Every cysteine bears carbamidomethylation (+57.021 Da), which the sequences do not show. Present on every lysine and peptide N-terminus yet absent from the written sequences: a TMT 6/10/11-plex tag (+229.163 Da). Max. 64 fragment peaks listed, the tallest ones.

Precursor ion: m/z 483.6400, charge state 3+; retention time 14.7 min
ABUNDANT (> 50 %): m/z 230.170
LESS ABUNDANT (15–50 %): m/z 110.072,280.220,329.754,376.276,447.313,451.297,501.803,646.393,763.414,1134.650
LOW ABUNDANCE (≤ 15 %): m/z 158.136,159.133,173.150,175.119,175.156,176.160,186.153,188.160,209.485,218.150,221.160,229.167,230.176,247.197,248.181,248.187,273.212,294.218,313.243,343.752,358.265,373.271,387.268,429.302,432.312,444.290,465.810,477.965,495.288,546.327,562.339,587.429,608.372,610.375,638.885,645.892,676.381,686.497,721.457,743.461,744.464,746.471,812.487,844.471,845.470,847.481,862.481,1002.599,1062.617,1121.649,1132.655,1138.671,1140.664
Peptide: KVSNDAK
Estimated confidence: firm
PTMs: only the fixed ones | Calculated mass: 1447.8967 Da | Mass error: +1.0 ppm | Intensity explained: 46% | Protein match: Protein disulfide-isomerase A4 (PDIA4, P13667)
Fragment matches: {"tag ion": 230.170, "b5^2": 501.803, "y2": 447.313, "y1": 376.276, "y5": 763.414, "b1^2": 294.218, "b5": 1002.599, "y6": 862.481, "y1-H2O": 358.265, "y3": 562.339, "b1": 587.429, "y6-H2O": 844.471, "y2-H2O": 429.302, "b4^2": 444.290, "b3^2": 387.268, "y4": 676.381, "b2^2": 343.752, "prec-NH3^3": 477.965, "b2": 686.497}

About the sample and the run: The sample derives from Homo sapiens. Sample details: run type: fraction series; material: cells; fraction: 5. Enzyme: trypsin. These are HCD spectra acquired on Q Exactive HF.